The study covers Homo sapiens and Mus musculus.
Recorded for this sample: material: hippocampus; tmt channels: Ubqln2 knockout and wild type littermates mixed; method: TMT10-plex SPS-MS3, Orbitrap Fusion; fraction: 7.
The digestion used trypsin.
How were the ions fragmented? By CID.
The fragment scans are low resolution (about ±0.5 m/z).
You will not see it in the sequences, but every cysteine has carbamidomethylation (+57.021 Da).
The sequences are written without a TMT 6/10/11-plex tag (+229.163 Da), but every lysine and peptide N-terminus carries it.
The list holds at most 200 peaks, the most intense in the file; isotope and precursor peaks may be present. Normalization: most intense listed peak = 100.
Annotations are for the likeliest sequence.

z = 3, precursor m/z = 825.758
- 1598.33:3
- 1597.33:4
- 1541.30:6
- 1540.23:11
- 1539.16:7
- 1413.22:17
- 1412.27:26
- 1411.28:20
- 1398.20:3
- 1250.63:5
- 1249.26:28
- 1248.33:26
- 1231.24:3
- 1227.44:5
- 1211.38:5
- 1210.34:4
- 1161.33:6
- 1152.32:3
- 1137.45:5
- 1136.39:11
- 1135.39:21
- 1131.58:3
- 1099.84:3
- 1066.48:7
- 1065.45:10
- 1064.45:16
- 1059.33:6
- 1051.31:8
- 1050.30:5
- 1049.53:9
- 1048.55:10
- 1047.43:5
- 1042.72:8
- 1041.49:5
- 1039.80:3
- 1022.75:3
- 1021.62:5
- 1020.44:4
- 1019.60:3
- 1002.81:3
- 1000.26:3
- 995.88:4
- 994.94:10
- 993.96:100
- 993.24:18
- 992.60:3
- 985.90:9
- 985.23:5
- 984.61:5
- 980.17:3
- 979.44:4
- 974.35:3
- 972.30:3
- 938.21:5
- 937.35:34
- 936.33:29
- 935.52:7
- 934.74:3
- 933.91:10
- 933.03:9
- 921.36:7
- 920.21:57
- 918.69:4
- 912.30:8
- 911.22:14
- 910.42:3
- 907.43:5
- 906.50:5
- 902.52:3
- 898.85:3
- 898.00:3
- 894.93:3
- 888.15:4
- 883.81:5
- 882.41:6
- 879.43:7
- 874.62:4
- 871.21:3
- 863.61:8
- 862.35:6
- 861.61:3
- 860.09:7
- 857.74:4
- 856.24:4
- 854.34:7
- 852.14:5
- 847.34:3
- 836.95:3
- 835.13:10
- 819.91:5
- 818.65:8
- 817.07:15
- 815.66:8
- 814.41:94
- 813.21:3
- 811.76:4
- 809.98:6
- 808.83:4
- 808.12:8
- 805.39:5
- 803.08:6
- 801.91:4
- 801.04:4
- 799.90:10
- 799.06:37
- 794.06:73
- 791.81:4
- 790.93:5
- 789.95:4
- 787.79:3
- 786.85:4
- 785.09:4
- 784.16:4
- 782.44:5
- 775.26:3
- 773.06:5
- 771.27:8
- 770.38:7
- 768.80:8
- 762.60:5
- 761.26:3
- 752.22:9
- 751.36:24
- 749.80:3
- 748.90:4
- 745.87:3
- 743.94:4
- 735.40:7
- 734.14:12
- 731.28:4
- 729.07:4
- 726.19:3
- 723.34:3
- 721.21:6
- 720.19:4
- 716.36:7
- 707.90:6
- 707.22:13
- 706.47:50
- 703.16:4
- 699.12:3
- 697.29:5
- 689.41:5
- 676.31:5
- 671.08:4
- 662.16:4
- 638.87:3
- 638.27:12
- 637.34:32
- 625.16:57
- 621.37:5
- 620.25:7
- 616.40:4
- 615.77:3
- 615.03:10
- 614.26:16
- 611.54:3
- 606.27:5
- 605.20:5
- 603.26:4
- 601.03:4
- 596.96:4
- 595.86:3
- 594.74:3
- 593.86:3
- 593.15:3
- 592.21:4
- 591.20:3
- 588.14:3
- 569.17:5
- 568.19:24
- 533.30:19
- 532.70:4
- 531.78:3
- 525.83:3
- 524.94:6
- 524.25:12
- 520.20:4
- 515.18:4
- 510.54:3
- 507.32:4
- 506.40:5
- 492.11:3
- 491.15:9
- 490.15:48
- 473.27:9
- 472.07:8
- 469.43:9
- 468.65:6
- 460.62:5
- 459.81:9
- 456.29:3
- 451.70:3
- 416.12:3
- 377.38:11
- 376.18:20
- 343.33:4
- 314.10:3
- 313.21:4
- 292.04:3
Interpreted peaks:
- 376.18: y1+
- 472.07: b2+
- 490.15: y2+
- 491.15: y2+ M+1
- 568.19: b8++
- 614.26: y8++
- 625.16: b9++
- 637.34: y3+
- 638.27: y3+ M+1
- 706.47: b10++
- 751.36: y4+
- 752.22: y4+ M+1
- 799.06: b12++
- 879.43: y5+
- 920.21: b14++
- 936.33: y6+
- 993.24: b15++ or y15-H2O++
- 1020.44: b7+
- 1064.45: y7+
- 1065.45: y7+ M+1
- 1135.39: b8+
- 1136.39: b8+ M+1
- 1227.44: y8+
ID: LETFDANDLYQGQNFNK
Estimated probability: 99%
Formula: C105[13C]8H169N25[15N]2O35
Theoretical neutral mass: 2474.2483 Da
Cleavages seen: 11 of 16
Order not shown by the fragments: L1-E2, T3-N7